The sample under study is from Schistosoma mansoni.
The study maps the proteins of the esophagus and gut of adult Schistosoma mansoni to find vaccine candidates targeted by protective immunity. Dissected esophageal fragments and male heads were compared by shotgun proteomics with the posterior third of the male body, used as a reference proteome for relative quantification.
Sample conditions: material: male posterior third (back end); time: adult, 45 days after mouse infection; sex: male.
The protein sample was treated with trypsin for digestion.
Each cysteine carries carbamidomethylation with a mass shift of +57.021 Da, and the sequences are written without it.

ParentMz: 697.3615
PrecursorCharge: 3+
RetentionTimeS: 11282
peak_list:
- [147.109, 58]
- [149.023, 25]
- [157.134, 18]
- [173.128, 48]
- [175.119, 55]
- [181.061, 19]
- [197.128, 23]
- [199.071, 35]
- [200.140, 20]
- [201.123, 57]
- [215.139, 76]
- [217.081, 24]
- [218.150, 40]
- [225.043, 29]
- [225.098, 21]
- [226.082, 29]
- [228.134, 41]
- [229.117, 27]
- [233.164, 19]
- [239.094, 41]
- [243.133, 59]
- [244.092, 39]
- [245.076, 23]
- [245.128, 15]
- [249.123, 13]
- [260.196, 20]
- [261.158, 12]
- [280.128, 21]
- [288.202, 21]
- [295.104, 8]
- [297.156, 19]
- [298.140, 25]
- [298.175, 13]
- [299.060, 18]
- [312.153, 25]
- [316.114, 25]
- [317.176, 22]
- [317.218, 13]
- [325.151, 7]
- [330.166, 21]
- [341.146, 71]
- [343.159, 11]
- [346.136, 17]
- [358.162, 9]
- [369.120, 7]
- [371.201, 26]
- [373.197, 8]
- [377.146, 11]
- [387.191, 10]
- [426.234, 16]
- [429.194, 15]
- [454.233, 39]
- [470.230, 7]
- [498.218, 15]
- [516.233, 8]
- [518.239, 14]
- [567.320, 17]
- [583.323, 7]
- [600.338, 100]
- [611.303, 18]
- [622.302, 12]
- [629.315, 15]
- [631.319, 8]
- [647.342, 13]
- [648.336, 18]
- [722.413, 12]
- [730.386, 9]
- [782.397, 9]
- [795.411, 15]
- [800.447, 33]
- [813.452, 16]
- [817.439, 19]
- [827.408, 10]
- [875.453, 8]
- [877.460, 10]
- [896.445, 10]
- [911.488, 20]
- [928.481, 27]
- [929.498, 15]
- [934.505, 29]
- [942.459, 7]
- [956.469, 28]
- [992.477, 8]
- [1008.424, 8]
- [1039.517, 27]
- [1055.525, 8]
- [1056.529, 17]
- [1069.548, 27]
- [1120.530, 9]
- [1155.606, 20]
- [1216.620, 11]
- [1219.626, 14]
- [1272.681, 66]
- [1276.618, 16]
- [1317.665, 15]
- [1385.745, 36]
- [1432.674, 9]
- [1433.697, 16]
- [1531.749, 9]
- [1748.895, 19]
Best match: LESLADEIVQDFVLM(ox)HSK (90%)
Modifications: oxidation on M15
Monoisotopic mass: 2089.0402 Da
Precursor error: +10.8 ppm
Explained intensity: 17%
Protein's organism: Schistosoma mansoni
Residues the ladder does not order: L1-E2, L4-D6, E7-I8, H16-K18
Identified fragments:
215.139  a2+
243.133  b2+
312.153  b3-H2O+
330.166  b3+
371.201  y3+
518.239  y4+
567.320  y5-CH4SO+
611.303  b6-H2O+
629.315  b6+
631.319  y5+
730.386  y6+
877.460  y7+
928.481  y8-CH4SO+
992.477  y8+
1120.530  y9+
1155.606  y10-CH4SO+
1219.626  y10+